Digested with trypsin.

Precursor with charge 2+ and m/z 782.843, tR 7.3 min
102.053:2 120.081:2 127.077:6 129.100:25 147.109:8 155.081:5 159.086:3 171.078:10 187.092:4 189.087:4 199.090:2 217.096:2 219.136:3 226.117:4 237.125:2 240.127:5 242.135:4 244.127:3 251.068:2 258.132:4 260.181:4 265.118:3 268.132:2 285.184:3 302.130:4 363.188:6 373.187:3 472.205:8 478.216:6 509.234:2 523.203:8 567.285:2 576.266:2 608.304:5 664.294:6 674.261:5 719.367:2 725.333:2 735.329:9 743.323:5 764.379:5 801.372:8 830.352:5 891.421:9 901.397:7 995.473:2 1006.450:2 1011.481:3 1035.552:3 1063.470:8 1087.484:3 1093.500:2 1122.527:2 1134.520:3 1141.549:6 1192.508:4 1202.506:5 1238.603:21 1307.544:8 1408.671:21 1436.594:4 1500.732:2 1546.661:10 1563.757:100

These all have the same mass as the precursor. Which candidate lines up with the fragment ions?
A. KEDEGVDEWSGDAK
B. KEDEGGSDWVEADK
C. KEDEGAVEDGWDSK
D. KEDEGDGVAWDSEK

D (KEDEGDGVAWDSEK).

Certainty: firm
Peak annotations: 363.188 -> y(3), 478.216 -> y(4), 664.294 -> y(5), 674.261 -> b(6), 735.329 -> y(6), 830.352 -> b(8), 891.421 -> y(8), 901.397 -> b(9), 1006.450 -> y(9), 1063.470 -> y(10), 1087.484 -> b(10), 1192.508 -> y(11), 1202.506 -> b(11), 1307.544 -> y(12), 1436.594 -> y(13)